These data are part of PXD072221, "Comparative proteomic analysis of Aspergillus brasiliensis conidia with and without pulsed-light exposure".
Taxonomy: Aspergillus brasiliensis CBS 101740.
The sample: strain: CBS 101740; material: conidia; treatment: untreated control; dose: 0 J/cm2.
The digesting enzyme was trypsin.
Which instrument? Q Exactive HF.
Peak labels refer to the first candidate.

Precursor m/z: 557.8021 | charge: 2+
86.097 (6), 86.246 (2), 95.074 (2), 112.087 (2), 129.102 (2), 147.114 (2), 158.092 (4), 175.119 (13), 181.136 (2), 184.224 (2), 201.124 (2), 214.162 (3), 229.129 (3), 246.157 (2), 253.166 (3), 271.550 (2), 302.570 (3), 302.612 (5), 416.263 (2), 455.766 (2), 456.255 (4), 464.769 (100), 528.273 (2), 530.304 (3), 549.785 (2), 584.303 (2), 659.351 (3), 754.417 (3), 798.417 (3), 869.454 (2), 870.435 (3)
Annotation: 175.119 = y1 +R, 246.157 = y2 +A, 416.263 = y4 +AV, 530.304 = y5 +N, 659.351 = y6 +E, 464.769 = y8²⁺ +IR, 456.255 = b4, 869.454 = b8, 158.092 = y1-NH3, 229.129 = y2-NH3, 798.417 = y7-NH3, 455.766 = y8-H2O²⁺, 86.097 = immonium L/I, 112.087 = immonium R-NH3
Peptide call: ADIRENAVAR (confidence 0.99)
Modifications: none; Elemental formula: C45H79N17O16; Theoretical neutral mass: 1113.5891 Da; Precursor mass error: +0.5 ppm; Explained intensity: 79%; Bond coverage: 6 of 9; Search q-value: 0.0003; Protein match: Ribosomal eL28/Mak16 domain-containing protein (ASPBRDRAFT_198802, A0A1L9UC31)